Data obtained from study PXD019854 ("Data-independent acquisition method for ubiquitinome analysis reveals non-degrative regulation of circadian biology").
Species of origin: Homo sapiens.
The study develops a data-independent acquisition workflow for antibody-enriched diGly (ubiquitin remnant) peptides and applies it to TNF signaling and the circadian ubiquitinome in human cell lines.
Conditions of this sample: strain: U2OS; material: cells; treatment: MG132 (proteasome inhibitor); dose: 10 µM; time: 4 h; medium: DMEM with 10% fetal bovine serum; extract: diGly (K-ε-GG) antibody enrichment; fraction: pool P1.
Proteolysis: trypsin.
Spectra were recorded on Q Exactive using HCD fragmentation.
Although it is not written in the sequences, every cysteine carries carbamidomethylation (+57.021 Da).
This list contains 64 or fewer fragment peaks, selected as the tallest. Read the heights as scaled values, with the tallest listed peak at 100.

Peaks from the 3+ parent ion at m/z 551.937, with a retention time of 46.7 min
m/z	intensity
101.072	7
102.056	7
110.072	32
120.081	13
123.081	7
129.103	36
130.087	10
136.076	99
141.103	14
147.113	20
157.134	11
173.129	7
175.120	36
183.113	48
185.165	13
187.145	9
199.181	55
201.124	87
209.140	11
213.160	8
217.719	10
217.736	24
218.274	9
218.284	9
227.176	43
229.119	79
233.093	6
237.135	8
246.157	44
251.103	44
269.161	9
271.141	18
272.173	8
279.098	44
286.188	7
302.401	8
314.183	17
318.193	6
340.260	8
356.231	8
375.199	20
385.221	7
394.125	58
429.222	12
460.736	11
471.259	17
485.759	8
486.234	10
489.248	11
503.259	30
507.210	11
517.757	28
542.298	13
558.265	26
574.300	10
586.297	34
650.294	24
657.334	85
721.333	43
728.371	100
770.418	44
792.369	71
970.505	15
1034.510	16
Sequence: IDYDLK(+114.04)AAM(+15.99)QEAR [0.99]
Molecular formula: C69H112N20O25S; Calculated monoisotopic mass: 1652.7828 Da; Share of listed intensity explained: 58%; Bonds covered: 10 of 12; From protein: Epididymis-specific alpha-mannosidase (MAN2B2, Q9Y2E5); Residues: 176-188; Residues the ladder does not order: I1-D2, Y3-D4
Peak assignments: {"y1": 175.120, "y2": 246.157, "y3": 375.199, "y4": 503.259, "y5": 650.294, "y6": 721.333, "y7": 792.369, "y8": 1034.510, "y8^2+": 517.757, "y9^2+": 574.300, "b2": 229.119, "b4": 507.210, "y4-NH3": 486.234, "y5-CH4SO": 586.297, "y6-CH4SO": 657.334, "y7-CH4SO": 728.371, "y8-CH4SO": 970.505, "y8-CH4SO^2+": 485.759, "y9-CH4SO^2+": 542.298, "a2": 201.124, "K(+114.04)AA internal": 385.221, "DYD internal": 394.125, "DLK(+114.04) internal": 471.259, "imm(Q)": 101.072, "imm(E)": 102.056, "imm(Y)": 136.076}